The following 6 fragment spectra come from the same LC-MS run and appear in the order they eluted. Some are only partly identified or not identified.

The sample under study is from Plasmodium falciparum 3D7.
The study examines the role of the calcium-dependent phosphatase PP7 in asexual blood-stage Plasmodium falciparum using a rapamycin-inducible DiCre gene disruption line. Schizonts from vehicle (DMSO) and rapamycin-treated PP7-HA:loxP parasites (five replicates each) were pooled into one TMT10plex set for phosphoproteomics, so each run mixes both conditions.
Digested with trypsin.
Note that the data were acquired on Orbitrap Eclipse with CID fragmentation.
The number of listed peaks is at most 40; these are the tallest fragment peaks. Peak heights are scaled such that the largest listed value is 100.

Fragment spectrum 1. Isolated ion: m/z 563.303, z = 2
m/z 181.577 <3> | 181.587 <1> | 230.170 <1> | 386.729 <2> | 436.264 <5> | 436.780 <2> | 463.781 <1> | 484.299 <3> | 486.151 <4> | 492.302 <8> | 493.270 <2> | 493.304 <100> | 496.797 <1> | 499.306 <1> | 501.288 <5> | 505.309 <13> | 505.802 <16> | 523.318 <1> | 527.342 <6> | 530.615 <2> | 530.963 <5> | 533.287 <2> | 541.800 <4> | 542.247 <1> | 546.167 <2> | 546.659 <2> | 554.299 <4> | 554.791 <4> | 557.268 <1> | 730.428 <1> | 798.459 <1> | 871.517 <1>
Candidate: [+229.1629]-S[+79.9663]TTPRVR
Reliability: 0.30
Runners-up: [+229.1629]-STT[+79.9663]PRVR 0.25; [+229.1629]-ST[+79.9663]TPRVR 0.05
Assigned peaks (best match):
m/z 181.577 <3> = n/a | 181.587 <1> = n/a | 230.170 <1> = tag ion | 386.729 <2> = n/a | 436.264 <5> = n/a | 436.780 <2> = n/a | 463.781 <1> = n/a | 484.299 <3> = n/a | 486.151 <4> = n/a | 492.302 <8> = n/a | 493.270 <2> = n/a | 493.304 <100> = n/a | 496.797 <1> = n/a | 499.306 <1> = n/a | 501.288 <5> = b3-H3PO4 | 505.309 <13> = n/a | 505.802 <16> = n/a | 523.318 <1> = n/a | 527.342 <6> = y4 | 530.615 <2> = n/a | 530.963 <5> = n/a | 533.287 <2> = n/a | 541.800 <4> = n/a | 542.247 <1> = n/a | 546.167 <2> = n/a | 546.659 <2> = n/a | 554.299 <4> = parent-H2O++ | 554.791 <4> = parent-NH3++ | 557.268 <1> = n/a | 730.428 <1> = n/a | 798.459 <1> = n/a | 871.517 <1> = n/a

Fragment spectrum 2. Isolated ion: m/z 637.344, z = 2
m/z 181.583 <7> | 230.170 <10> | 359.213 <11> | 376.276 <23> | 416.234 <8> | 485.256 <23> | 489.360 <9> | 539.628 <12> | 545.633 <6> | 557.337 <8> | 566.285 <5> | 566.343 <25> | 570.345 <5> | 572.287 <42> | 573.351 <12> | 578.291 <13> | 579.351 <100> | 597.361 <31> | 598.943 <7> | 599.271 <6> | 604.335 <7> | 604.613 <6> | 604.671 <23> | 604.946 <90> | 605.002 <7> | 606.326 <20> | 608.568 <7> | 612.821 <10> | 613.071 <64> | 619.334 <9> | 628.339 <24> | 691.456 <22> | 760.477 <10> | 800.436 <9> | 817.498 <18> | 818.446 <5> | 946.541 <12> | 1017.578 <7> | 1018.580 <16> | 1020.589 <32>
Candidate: [+229.1629]-EGS[+79.9663]TTLK[+229.1629]
Reliability: 0.98
Runners-up: nothing close
Assigned peaks:
m/z 181.583 <7> = n/a | 230.170 <10> = tag ion | 359.213 <11> = b1 | 376.276 <23> = y1 | 416.234 <8> = b2 | 485.256 <23> = b3-H3PO4 | 489.360 <9> = y2 | 539.628 <12> = n/a | 545.633 <6> = n/a | 557.337 <8> = n/a | 566.285 <5> = n/a | 566.343 <25> = n/a | 570.345 <5> = n/a | 572.287 <42> = n/a | 573.351 <12> = n/a | 578.291 <13> = n/a | 579.351 <100> = n/a | 597.361 <31> = n/a | 598.943 <7> = n/a | 599.271 <6> = n/a | 604.335 <7> = n/a | 604.613 <6> = n/a | 604.671 <23> = n/a | 604.946 <90> = n/a | 605.002 <7> = n/a | 606.326 <20> = n/a | 608.568 <7> = n/a | 612.821 <10> = n/a | 613.071 <64> = n/a | 619.334 <9> = n/a | 628.339 <24> = parent-H2O++ | 691.456 <22> = y4 | 760.477 <10> = y5-H3PO4 | 800.436 <9> = b6-H3PO4 | 817.498 <18> = y6-H3PO4 | 818.446 <5> = n/a | 946.541 <12> = n/a | 1017.578 <7> = n/a | 1018.580 <16> = n/a | 1020.589 <32> = n/a

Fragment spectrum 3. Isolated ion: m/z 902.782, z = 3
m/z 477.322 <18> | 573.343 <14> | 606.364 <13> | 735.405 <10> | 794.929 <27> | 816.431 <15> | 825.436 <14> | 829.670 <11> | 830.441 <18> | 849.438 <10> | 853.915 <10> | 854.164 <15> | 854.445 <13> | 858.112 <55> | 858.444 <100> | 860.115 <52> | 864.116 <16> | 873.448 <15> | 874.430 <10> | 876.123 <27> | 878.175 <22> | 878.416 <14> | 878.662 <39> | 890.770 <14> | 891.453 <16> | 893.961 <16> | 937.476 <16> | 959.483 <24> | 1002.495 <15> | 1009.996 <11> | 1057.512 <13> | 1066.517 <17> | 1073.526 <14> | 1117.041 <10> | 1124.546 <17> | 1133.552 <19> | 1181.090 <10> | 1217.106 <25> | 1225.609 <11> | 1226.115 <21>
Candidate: [+229.1629]-LTEQEENGTK[+229.1629]ES[+79.9663]SEETK[+229.1629]
Reliability: 0.65
Runners-up: [+229.1629]-LTEQEENGTK[+229.1629]ESS[+79.9663]EETK[+229.1629] 0.30
Assigned peaks (best match):
m/z 477.322 <18> = y2 | 573.343 <14> = b3 | 606.364 <13> = y3 | 735.405 <10> = y4 | 794.929 <27> = b10++ | 816.431 <15> = n/a | 825.436 <14> = y11-H3PO4++ | 829.670 <11> = n/a | 830.441 <18> = b5 | 849.438 <10> = n/a | 853.915 <10> = n/a | 854.164 <15> = n/a | 854.445 <13> = n/a | 858.112 <55> = n/a | 858.444 <100> = n/a | 860.115 <52> = n/a | 864.116 <16> = n/a | 873.448 <15> = n/a | 874.430 <10> = y11++ | 876.123 <27> = n/a | 878.175 <22> = n/a | 878.416 <14> = n/a | 878.662 <39> = n/a | 890.770 <14> = n/a | 891.453 <16> = y6-H3PO4 | 893.961 <16> = b12-H3PO4++ | 937.476 <16> = b13-H3PO4++ | 959.483 <24> = b6 | 1002.495 <15> = n/a | 1009.996 <11> = n/a | 1057.512 <13> = n/a | 1066.517 <17> = b15-H3PO4++ | 1073.526 <14> = b7 | 1117.041 <10> = b16-H3PO4++ | 1124.546 <17> = n/a | 1133.552 <19> = y16-H3PO4++ | 1181.090 <10> = n/a | 1217.106 <25> = n/a | 1225.609 <11> = n/a | 1226.115 <21> = n/a

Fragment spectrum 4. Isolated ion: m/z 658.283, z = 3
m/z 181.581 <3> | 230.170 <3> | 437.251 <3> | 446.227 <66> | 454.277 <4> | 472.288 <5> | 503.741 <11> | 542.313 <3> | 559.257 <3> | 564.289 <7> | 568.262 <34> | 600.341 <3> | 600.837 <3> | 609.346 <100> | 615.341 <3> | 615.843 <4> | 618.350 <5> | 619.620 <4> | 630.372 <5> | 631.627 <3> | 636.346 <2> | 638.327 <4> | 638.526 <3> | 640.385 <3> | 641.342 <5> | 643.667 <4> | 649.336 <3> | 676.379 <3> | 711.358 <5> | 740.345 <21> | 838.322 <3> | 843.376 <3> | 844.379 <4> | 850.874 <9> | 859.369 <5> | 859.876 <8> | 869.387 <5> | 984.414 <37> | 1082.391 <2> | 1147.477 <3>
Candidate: [+229.1629]-YYS[+79.9663]DEDYFYSRR
Reliability: 0.90
Runners-up: nothing close
Assigned peaks:
m/z 181.581 <3> = n/a | 230.170 <3> = tag ion | 437.251 <3> = n/a | 446.227 <66> = y6++ | 454.277 <4> = n/a | 472.288 <5> = n/a | 503.741 <11> = y7++ | 542.313 <3> = n/a | 559.257 <3> = y8-H2O++ | 564.289 <7> = y4-NH3 | 568.262 <34> = y8++ | 600.341 <3> = n/a | 600.837 <3> = n/a | 609.346 <100> = n/a | 615.341 <3> = n/a | 615.843 <4> = n/a | 618.350 <5> = n/a | 619.620 <4> = n/a | 630.372 <5> = n/a | 631.627 <3> = n/a | 636.346 <2> = n/a | 638.327 <4> = n/a | 638.526 <3> = n/a | 640.385 <3> = n/a | 641.342 <5> = n/a | 643.667 <4> = n/a | 649.336 <3> = n/a | 676.379 <3> = n/a | 711.358 <5> = y5-NH3 | 740.345 <21> = b4-H3PO4 | 838.322 <3> = b4 | 843.376 <3> = n/a | 844.379 <4> = n/a | 850.874 <9> = b11-H3PO4++ | 859.369 <5> = n/a | 859.876 <8> = n/a | 869.387 <5> = b5-H3PO4 | 984.414 <37> = b6-H3PO4 | 1082.391 <2> = b6 | 1147.477 <3> = b7-H3PO4

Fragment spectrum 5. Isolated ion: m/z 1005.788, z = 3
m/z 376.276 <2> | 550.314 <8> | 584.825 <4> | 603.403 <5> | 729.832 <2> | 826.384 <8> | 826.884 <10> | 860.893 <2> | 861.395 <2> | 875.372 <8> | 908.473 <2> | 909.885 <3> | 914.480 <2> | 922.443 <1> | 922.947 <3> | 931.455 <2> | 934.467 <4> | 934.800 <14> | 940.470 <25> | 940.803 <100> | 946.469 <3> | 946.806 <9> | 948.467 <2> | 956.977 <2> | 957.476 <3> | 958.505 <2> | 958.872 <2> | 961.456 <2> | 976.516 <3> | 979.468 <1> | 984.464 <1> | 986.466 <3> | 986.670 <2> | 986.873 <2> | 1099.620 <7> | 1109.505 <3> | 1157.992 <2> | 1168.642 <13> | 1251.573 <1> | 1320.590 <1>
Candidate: [+229.1629]-SYK[+229.1629]FDS[+79.9663]PPHS[+79.9663]C[+57.0215]DEEDNIK[+229.1629]
Reliability: 0.90
Runners-up: nothing close
Assigned peaks:
m/z 376.276 <2> = y1 | 550.314 <8> = b5++ | 584.825 <4> = b6-H3PO4++ | 603.403 <5> = y3 | 729.832 <2> = n/a | 826.384 <8> = y12-H3PO4++ | 826.884 <10> = y12-H3PO4++ isotope | 860.893 <2> = n/a | 861.395 <2> = n/a | 875.372 <8> = y12++ | 908.473 <2> = n/a | 909.885 <3> = y13-H3PO4++ | 914.480 <2> = n/a | 922.443 <1> = n/a | 922.947 <3> = n/a | 931.455 <2> = n/a | 934.467 <4> = n/a | 934.800 <14> = n/a | 940.470 <25> = n/a | 940.803 <100> = n/a | 946.469 <3> = n/a | 946.806 <9> = n/a | 948.467 <2> = n/a | 956.977 <2> = n/a | 957.476 <3> = n/a | 958.505 <2> = y6-H2O | 958.872 <2> = y13++ | 961.456 <2> = n/a | 976.516 <3> = y6 | 979.468 <1> = n/a | 984.464 <1> = n/a | 986.466 <3> = n/a | 986.670 <2> = n/a | 986.873 <2> = n/a | 1099.620 <7> = b5 | 1109.505 <3> = n/a | 1157.992 <2> = b15-H3PO4++ | 1168.642 <13> = b6-H3PO4 | 1251.573 <1> = y8 | 1320.590 <1> = y9-H3PO4

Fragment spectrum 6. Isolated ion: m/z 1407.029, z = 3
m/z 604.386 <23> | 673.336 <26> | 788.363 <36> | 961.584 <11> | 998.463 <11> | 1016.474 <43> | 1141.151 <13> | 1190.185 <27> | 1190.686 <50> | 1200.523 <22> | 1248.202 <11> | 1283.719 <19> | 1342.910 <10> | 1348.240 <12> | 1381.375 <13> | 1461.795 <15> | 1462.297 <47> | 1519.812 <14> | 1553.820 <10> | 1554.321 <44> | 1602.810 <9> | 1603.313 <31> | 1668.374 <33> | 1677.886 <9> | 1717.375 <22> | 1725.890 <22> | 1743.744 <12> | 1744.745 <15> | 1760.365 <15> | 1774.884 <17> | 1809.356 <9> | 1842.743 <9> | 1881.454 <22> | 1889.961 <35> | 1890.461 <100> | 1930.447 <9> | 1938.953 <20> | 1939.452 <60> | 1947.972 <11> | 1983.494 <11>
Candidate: [+229.1629]-NNVDDLDS[+79.9663]DVEEADVTEESAVETK[+229.1629]K[+229.1629]DEVK[+229.1629]
Reliability: 0.60
Runners-up: nothing close
Assigned peaks:
m/z 604.386 <23> = y3 | 673.336 <26> = n/a | 788.363 <36> = n/a | 961.584 <11> = n/a | 998.463 <11> = b7-NH3 | 1016.474 <43> = n/a | 1141.151 <13> = n/a | 1190.185 <27> = y15++ | 1190.686 <50> = y15++ isotope | 1200.523 <22> = n/a | 1248.202 <11> = n/a | 1283.719 <19> = n/a | 1342.910 <10> = n/a | 1348.240 <12> = n/a | 1381.375 <13> = n/a | 1461.795 <15> = y20++ | 1462.297 <47> = y20++ isotope | 1519.812 <14> = n/a | 1553.820 <10> = y22-H3PO4++ | 1554.321 <44> = n/a | 1602.810 <9> = y22++ | 1603.313 <31> = y22++ isotope | 1668.374 <33> = n/a | 1677.886 <9> = n/a | 1717.375 <22> = n/a | 1725.890 <22> = n/a | 1743.744 <12> = n/a | 1744.745 <15> = n/a | 1760.365 <15> = n/a | 1774.884 <17> = n/a | 1809.356 <9> = n/a | 1842.743 <9> = n/a | 1881.454 <22> = n/a | 1889.961 <35> = n/a | 1890.461 <100> = n/a | 1930.447 <9> = n/a | 1938.953 <20> = n/a | 1939.452 <60> = n/a | 1947.972 <11> = n/a | 1983.494 <11> = n/a